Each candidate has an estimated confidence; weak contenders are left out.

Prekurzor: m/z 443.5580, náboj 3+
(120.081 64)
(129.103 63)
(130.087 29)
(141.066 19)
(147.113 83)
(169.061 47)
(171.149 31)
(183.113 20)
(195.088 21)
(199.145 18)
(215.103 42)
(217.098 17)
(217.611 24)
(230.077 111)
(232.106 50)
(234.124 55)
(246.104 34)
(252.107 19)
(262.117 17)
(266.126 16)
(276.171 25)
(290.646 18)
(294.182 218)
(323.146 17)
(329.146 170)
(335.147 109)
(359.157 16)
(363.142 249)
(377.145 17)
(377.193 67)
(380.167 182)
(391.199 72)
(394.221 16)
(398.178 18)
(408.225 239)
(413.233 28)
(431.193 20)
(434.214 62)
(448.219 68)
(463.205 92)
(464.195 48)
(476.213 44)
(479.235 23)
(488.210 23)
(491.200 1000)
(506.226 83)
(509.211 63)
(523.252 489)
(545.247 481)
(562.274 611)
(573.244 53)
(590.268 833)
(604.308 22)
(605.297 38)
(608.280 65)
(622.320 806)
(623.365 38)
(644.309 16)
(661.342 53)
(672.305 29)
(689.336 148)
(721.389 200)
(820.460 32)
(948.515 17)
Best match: EGGHQVVVDNFK (99%)
Modifications: none | Formula: C58H89N17O19 | Mass error: +0.1 ppm | Source protein: Trifunctional purine biosynthetic protein adenosine-3 (LOC113499068, A0A7E5W3W1) | Measured neutral mass: 1327.652 Da | Residues whose order the peaks leave open: E1-H4
Fragment ions: 147.113 (y1), 294.182 (y2), 408.225 (y3), 523.252 (y4), 622.320 (y5), 721.389 (y6), 820.460 (y7), 948.515 (y8), 509.211 (b5), 608.280 (b6), 129.103 (y1-H2O), 130.087 (y1-NH3), 276.171 (y2-H2O), 391.199 (y3-NH3), 506.226 (y4-NH3), 604.308 (y5-H2O), 605.297 (y5-NH3), 169.061 (b2-H2O), 363.142 (b4-H2O), 491.200 (b5-H2O), 246.104 (b5-H2O^2), 590.268 (b6-H2O), 689.336 (b7-H2O), 171.149 (internal VV-CO), 195.088 (internal GH), 199.145 (internal VV), 215.103 (internal VD), 230.077 (internal DN), 234.124 (internal NF-CO), 252.107 (internal GGH), 262.117 (internal NF), 266.126 (internal HQ), 323.146 (internal GHQ), 329.146 (internal VDN), 377.145 (internal DNF), 380.167 (internal GGHQ), 476.213 (internal VDNF), 120.081 (F immonium)

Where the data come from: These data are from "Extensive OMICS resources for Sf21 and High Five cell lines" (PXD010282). Organisms in this study: Spodoptera frugiperda and Trichoplusia ni. Experimental condition: strain: High Five; material: cells; extract: tryptic peptides, high pH reversed-phase prefractionated; method: MaxQuant Andromeda peak list, HCD FTMS. Enzyme used for proteolysis: trypsin. Fragment peaks have been charge-reduced to 1+ wherever their charge could be determined.